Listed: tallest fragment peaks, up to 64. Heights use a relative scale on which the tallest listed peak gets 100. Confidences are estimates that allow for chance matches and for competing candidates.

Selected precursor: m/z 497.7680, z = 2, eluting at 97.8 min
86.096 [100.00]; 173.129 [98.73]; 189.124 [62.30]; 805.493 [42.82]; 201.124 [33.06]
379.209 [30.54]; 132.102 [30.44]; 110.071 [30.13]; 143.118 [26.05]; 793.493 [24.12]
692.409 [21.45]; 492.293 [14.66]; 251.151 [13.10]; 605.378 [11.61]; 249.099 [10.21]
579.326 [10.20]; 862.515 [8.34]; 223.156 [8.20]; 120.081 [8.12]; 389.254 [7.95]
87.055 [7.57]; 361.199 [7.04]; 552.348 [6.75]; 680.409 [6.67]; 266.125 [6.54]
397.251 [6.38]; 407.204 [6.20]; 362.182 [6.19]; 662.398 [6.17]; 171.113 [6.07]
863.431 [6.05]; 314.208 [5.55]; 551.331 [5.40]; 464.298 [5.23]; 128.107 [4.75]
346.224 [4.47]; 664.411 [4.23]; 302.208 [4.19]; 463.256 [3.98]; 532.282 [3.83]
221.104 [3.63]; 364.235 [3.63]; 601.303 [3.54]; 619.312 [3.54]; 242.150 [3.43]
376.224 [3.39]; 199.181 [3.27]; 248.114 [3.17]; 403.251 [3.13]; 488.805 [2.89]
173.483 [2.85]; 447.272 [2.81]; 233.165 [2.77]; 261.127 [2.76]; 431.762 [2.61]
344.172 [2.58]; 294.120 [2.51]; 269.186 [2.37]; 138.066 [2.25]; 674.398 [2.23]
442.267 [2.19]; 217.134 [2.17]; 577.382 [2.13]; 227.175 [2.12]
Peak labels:
| m/z | ion |
|---|---|
| 86.10 | imm. L/I |
| 120.08 | imm. F |
| 132.10 | y(1) |
| 261.13 | b(2) |
| 376.22 | y(3) |
| 463.26 | y(4) |
| 532.28 | b(5) |
| 601.30 | b(6)-H2O |
| 619.31 | b(6) |
| 863.43 | b(8) |
Matches: {"M(ox)LTGISPFL": "95%"}
Modifications: oxidation on M1
Chemical formula: C46H75N9O13S
Theoretical neutral mass: 993.5205 Da
Matched intensity: 21%
Bond coverage: 4 of 8
Protein match: Serine/threonine-protein kinase 17A (STK17A, Q9UEE5)
Observed mass: 993.521 Da
Residues the ladder does not order: M1-L2, T3-I5, P7-F8
Likely co-fragmented peptide: SLLQHLIGL (2+, m/z 497.31): y(2) 189.12, b(2) 201.12, y(3) 302.21, b(3) 314.21, b(4) 442.27, y(5) 552.35, b(5) 579.33, y(6) 680.41, b(6) 692.41, y(7) 793.49, b(7) 805.49, b(8) 862.52

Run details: Origin (species): Homo sapiens. Sample details: run type: fraction series; strain: SK-N-MC expressing HLA-A*02:01; material: cells; health: Ewing sarcoma; treatment: interferon gamma; dose: 100 IU/mL; time: 24 h; extract: HLA class I peptides (bb7.2 immunoprecipitation); fraction: 7. These peptides were analyzed without prior protease digestion. Instrument: Orbitrap Fusion; fragmentation: HCD.